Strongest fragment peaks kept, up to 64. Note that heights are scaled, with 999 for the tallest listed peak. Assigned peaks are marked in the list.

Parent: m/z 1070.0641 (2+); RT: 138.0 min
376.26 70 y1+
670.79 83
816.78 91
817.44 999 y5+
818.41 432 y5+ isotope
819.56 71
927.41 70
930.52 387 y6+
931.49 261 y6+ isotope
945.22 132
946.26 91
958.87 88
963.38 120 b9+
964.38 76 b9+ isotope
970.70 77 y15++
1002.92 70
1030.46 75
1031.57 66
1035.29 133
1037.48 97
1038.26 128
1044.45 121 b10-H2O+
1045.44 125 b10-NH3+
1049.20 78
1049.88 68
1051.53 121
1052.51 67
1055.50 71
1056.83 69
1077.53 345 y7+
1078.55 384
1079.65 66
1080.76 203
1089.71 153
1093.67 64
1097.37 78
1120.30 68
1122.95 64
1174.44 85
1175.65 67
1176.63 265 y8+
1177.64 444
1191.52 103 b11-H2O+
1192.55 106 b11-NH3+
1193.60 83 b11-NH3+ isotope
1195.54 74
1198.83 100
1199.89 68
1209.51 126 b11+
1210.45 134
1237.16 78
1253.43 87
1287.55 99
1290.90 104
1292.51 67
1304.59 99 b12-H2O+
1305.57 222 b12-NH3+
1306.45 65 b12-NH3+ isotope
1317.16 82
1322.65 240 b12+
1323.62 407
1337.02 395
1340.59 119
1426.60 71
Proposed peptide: AQGFTEDTIVFLPQTDK[+229.1629], probability 0.90
Modified residues: a TMT 6/10/11-plex tag on K17
Precursor mass error: +1.8 ppm
Explained intensity: 45%
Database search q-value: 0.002
Protein match: Prostaglandin-H2 D-isomerase (PTGDS, P41222)

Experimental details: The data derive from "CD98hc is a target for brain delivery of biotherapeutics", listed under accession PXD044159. Sampled organism(s): Homo sapiens. Digestion was done with trypsin. Which instrument and fragmentation? Orbitrap Fusion and CID. Fragment masses are of low resolution, good to about 0.5 m/z.